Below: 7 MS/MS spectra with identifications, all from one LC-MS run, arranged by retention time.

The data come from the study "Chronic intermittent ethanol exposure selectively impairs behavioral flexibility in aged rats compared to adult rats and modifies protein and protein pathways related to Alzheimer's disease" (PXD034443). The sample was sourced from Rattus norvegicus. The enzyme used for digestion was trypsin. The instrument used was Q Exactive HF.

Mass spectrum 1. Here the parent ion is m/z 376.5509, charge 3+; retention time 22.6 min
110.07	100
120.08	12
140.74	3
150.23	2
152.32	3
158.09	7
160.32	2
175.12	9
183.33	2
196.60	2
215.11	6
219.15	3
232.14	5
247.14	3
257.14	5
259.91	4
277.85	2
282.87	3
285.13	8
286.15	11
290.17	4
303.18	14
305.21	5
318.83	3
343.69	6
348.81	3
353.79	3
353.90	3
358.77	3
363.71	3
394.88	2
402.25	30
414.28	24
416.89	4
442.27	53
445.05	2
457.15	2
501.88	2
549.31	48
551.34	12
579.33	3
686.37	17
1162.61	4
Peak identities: y1 at 175.12 | y2 at 232.14 | y3 at 303.18 | y4 at 402.25 | y5 at 549.31 | y6 at 686.37 | y6^2 at 343.69 | b1 at 442.27 | b2 at 579.33 | b2^2 at 290.17 | b3^2 at 363.71 | y1-17 at 158.09 | y2-17 at 215.11 | y3-17 at 286.15 | a1 at 414.28 | a2 at 551.34 | int. FV-28 at 219.15 | int. FV at 247.14 | int. HF-28 at 257.14 | int. HF at 285.13 | imm(H) at 110.07 | imm(F) at 120.08 | cleaved tag at 305.21
Proposed sequence: (+304.21)-HHFVAGR
Estimated probability: 0.99
Modified residues: a TMTpro tag on the N-terminus
Intensity explained: 88%
Bond coverage: 6 of 6
Organism: Rattus norvegicus

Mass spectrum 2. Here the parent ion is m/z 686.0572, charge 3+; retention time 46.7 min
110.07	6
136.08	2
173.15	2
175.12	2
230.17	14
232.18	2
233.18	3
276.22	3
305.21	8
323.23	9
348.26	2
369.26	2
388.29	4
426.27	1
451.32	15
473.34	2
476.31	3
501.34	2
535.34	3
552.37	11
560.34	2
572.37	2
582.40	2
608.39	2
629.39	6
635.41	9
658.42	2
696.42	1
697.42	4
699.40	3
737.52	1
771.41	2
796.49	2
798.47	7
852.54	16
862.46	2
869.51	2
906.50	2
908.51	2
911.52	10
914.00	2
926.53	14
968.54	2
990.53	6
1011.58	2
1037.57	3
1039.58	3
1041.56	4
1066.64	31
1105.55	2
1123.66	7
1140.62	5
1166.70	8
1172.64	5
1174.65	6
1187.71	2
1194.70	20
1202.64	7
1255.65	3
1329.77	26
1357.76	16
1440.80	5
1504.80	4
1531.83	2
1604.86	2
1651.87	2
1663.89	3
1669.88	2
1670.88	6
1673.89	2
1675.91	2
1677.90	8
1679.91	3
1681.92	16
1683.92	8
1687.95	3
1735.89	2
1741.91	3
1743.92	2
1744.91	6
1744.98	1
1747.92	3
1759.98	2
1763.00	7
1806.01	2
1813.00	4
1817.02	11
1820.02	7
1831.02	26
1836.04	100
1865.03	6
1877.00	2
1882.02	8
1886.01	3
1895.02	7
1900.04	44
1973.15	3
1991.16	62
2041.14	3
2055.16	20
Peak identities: y1 at 451.32 | y2 at 552.37 | y3 at 699.40 | y4 at 862.46 | y6 at 990.53 | y7 at 1105.55 | b1 at 737.52 | b1^2 at 369.26 | b2 at 852.54 | b3^2 at 476.31 | b4 at 1066.64 | b5 at 1123.66 | b6 at 1194.70 | b7 at 1357.76 | b8 at 1504.80 | y2-17 at 535.34 | y3-64 at 635.41 | y4-64 at 798.47 | y5-64 at 869.51 | y6-64 at 926.53 | y7-64 at 1041.56 | y8-64 at 1140.62 | y9-64 at 1255.65 | b8-64 at 1440.80 | a6 at 1166.70 | a7 at 1329.77 | imm(Y) at 136.08 | cleaved tag at 305.21
Proposed sequence: (+304.21)-K(+304.21)DVDGAYM(+15.99)TK(+304.21)
Estimated probability: 0.99
Modified residues: a TMTpro tag on the N-terminus, a TMTpro tag on K1, oxidation on M8 and a TMTpro tag on K10
Intensity explained: 31%
Bond coverage: 9 of 9
Organism: Homo sapiens

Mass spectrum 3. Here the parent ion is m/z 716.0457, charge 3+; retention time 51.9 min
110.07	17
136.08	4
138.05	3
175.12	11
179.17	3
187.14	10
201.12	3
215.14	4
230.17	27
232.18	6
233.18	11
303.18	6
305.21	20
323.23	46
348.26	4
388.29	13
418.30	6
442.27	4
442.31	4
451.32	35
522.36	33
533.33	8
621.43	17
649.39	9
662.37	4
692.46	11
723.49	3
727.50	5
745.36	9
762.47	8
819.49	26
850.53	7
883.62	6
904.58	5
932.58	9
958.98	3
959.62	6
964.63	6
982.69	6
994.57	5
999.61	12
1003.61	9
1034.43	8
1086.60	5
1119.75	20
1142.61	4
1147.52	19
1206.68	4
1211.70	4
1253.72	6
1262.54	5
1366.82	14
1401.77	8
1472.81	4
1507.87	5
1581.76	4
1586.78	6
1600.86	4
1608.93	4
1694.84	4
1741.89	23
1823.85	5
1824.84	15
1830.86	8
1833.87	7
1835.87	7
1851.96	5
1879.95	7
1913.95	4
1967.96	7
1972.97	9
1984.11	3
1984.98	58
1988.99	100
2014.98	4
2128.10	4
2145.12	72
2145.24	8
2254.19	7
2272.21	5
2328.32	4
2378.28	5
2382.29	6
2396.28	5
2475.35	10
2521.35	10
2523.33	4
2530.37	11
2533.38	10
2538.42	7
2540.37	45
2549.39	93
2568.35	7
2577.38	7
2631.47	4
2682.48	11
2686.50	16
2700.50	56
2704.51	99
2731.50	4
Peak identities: y1 at 175.12 | y2 at 303.18 | y6 at 745.36 | y8 at 1034.43 | y9 at 1147.52 | y10 at 1262.54 | y11 at 1694.84 | b3 at 999.61 | b6 at 1401.77 | b7 at 1472.81 | b8 at 1600.86 | cleaved tag at 305.21
Proposed sequence: (+304.21)-FK(+304.21)DIC(+57.02)EAQNEQR
Estimated probability: 0.90
Modified residues: a TMTpro tag on the N-terminus, a TMTpro tag on K2 and carbamidomethylation on C5
Intensity explained: 8%
Bond coverage: 9 of 11
Organism: Rattus norvegicus

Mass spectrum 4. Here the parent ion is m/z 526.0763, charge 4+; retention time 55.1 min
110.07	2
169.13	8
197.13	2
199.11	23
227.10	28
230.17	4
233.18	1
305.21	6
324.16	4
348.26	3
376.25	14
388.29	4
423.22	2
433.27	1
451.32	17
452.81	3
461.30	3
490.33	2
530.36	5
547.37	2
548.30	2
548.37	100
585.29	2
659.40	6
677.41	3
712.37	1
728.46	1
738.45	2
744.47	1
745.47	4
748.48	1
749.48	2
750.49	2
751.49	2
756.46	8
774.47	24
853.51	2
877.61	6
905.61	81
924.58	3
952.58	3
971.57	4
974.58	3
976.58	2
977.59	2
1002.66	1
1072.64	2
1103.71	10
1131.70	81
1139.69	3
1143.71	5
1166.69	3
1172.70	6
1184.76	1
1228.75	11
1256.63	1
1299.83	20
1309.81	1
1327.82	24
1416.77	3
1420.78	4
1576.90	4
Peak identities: y1 at 451.32 | y2 at 548.37 | y3 at 677.41 | y4 at 774.47 | b1 at 376.25 | b3 at 905.61 | b4 at 1002.66 | b5 at 1131.70 | b6 at 1228.75 | b7 at 1327.82 | y2-18 at 530.36 | y3-18 at 659.40 | y4-18 at 756.46 | y6-18 at 952.58 | b7-18 at 1309.81 | a1 at 348.26 | a3 at 877.61 | a5 at 1103.71 | a7 at 1299.83 | int. PV-28 at 169.13 | int. PV at 197.13 | int. PE-28 at 199.11 | int. PE at 227.10 | int. PEP at 324.16 | int. PEPV at 423.22 | int. PK(+304.21)PEP at 853.51 | cleaved tag at 305.21
Proposed sequence: (+304.21)-APK(+304.21)PEPVPEPK(+304.21)
Estimated probability: 0.99
Modified residues: a TMTpro tag on the N-terminus, a TMTpro tag on K3 and a TMTpro tag on K11
Intensity explained: 84%
Bond coverage: 9 of 10

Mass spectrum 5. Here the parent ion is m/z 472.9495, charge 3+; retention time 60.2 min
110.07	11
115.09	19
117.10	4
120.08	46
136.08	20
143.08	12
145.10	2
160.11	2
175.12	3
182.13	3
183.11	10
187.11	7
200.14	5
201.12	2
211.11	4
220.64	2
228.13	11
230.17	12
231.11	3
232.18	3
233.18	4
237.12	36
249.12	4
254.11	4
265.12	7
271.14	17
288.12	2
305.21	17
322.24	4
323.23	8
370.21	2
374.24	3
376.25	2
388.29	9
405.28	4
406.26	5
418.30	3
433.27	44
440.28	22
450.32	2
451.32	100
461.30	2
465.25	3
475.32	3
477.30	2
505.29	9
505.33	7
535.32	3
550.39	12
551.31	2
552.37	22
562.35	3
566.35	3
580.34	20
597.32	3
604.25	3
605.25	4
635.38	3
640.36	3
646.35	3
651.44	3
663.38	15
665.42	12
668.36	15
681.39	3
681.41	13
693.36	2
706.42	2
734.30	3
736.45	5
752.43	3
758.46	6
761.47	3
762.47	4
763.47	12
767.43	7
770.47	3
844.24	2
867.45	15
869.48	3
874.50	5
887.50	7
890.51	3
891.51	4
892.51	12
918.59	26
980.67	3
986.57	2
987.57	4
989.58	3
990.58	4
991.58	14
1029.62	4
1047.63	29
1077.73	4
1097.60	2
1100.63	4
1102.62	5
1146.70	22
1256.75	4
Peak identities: y1 at 451.32 | y2 at 550.39 | y3 at 665.42 | y4 at 736.45 | b1 at 433.27 | b2 at 580.34 | b3 at 681.39 | b4 at 752.43 | b5 at 867.45 | b3-18 at 663.38 | a1 at 405.28 | int. TAD at 288.12 | imm(F) at 120.08 | cleaved tag at 305.21
Proposed sequence: (+304.21)-QFTADVK(+304.21)
Estimated probability: 0.99
Modified residues: a TMTpro tag on the N-terminus and a TMTpro tag on K7
Intensity explained: 34%
Bond coverage: 6 of 6
Organism: Rattus norvegicus

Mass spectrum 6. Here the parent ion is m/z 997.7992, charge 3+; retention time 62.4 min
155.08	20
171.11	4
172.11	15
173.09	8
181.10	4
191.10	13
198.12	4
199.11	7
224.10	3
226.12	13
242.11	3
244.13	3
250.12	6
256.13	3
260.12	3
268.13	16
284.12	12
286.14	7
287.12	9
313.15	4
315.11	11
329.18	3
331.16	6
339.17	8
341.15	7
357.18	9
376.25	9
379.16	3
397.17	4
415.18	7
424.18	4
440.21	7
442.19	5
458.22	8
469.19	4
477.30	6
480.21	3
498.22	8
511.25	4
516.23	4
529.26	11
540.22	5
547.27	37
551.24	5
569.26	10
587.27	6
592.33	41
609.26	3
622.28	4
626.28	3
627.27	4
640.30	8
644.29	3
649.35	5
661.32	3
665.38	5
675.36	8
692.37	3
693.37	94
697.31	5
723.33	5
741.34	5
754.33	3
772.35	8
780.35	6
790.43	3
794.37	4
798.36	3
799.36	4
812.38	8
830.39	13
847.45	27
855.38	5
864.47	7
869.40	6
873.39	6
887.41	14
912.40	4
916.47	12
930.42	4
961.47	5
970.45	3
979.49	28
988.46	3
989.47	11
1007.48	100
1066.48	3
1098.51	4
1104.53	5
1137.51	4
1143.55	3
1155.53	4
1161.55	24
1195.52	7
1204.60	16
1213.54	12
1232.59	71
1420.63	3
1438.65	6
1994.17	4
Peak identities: y2 at 191.10 | y6 at 547.27 | y9 at 830.39 | y10 at 887.41 | y11 at 988.46 | b1 at 376.25 | b2 at 477.30 | b3 at 592.33 | b4 at 693.37 | b5 at 790.43 | b6 at 847.45 | b7 at 1007.48 | b8 at 1104.53 | b9 at 1161.55 | b10 at 1232.59 | y2-18 at 173.09 | y3-18 at 244.13 | y4-18 at 331.16 | y6-18 at 529.26 | y9-18 at 812.38 | y10-18 at 869.40 | y11-18 at 970.45 | y12-18 at 1098.51 | y13-18 at 1155.53 | b4-18 at 675.36 | b7-18 at 989.47 | b9-18 at 1143.55 | a4 at 665.38 | a7 at 979.49 | a10 at 1204.60 | int. PG at 155.08 | int. TP-28 at 171.11 | int. TP-18 at 181.10 | int. TP at 199.11 | int. PGA at 226.12 | int. TSA-18 at 242.11 | int. TPG at 256.13 | int. TSA at 260.12 | int. PST-18 at 268.13 | int. PGE at 284.12 | int. PST at 286.14 | int. GAPS at 313.15 | int. PGC(+57.02) at 315.11 | int. GPGE at 341.15 | int. APST at 357.18 | int. TDTP at 415.18 | int. PTSAT at 458.22 | int. PGC(+57.02)PG at 469.19 | int. PGAPST at 511.25 | int. PSTET at 516.23 | int. PGC(+57.02)PGA at 540.22 | int. PGEPTS at 569.26 | int. PSTETA at 587.27
Proposed sequence: (+304.21)-ATDTPGC(+57.02)PGAPSTETAGQTGPGEPTSATA
Estimated probability: 0.99
Modified residues: a TMTpro tag on the N-terminus and carbamidomethylation on C7
Intensity explained: 75%
Bond coverage: 15 of 28
Organism: Rattus norvegicus

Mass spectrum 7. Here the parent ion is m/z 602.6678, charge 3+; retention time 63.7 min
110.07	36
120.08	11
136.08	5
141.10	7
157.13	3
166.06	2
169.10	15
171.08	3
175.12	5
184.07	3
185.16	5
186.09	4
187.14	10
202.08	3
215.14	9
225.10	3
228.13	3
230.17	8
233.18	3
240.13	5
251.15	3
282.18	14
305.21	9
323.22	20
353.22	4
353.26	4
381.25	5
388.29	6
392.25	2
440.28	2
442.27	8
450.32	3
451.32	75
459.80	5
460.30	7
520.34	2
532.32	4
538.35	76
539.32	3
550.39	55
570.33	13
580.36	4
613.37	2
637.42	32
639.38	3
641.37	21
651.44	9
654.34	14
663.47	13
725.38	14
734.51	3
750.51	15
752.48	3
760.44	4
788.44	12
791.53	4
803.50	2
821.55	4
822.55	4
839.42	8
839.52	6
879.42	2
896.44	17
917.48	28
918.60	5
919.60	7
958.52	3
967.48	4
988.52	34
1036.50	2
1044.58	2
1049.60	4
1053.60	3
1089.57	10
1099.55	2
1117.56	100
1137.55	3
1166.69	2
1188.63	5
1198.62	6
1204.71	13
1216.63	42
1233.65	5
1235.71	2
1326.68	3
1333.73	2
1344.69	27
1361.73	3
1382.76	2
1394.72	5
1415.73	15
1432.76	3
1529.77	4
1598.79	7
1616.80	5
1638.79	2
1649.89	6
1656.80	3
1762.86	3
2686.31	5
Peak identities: y1 at 451.32 | y2 at 538.35 | y3 at 651.44 | y4 at 752.48 | y5 at 839.52 | b1 at 392.25 | b2 at 539.32 | b3 at 654.34 | b4 at 725.38 | b5 at 839.42 | b6 at 896.44 | b7 at 967.48 | y2-18 at 520.34 | b6-17 at 879.42 | b8-18 at 1036.50 | b9-18 at 1137.55 | imm(F) at 120.08 | cleaved tag at 305.21
Proposed sequence: (+304.21)-SFDANGASTLSK(+304.21)
Estimated probability: 0.99
Modified residues: a TMTpro tag on the N-terminus and a TMTpro tag on K12
Intensity explained: 25%
Bond coverage: 11 of 11
Organism: Rattus norvegicus